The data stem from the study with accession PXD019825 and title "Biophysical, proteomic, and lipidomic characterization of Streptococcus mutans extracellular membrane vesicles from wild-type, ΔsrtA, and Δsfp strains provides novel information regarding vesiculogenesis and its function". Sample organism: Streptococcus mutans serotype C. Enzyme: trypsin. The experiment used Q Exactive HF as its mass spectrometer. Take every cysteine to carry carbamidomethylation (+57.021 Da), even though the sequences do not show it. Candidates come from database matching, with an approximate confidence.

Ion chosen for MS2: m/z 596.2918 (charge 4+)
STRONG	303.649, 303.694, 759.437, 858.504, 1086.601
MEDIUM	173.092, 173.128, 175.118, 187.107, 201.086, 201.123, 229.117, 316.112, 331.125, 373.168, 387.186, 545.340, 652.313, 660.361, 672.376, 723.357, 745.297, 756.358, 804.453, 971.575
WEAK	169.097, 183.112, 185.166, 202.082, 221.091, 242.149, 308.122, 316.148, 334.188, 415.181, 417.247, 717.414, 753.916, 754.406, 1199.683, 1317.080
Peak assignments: y(6) (759.437) | y(7) (858.504) | y(9) (1086.601) | y(12)^2 (672.376) | b(3) (316.112) | y(5) (660.361) | y(1) (175.118) | int VS (187.107) | y(8) (971.575) | int SQD (331.125) | a(2) (173.092) | y(4) (545.340) | b(7) (745.297) | int SI (201.123) | b(2) (201.086) | int ID (229.117) | int SI-CO (173.128) | int GSID (373.168) | a(4) (387.186) | y(13)^2 (753.916) | b(4) (415.181) | int SID (316.148) | int YG (221.091) | int YGS (308.122) | y(10) (1199.683) | y(3) (417.247) | int SI-H2O (183.112) | int VS-H2O (169.097)
Peptide call: AEDVSQDMYGSIDLVVDKIER
Estimated probability: 0.99
Mods: none
Molecular formula: C101H164N26O38S
Calculated monoisotopic mass: 2381.1421 Da
Precursor error: -1.7 ppm
Cleavages seen: 15 of 20
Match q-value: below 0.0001
Taxon: Streptococcus mutans
Precursor neutral mass: 2381.138 Da
Order taken from the database: A1-E2, S5-D7, G10-S11, I19-E20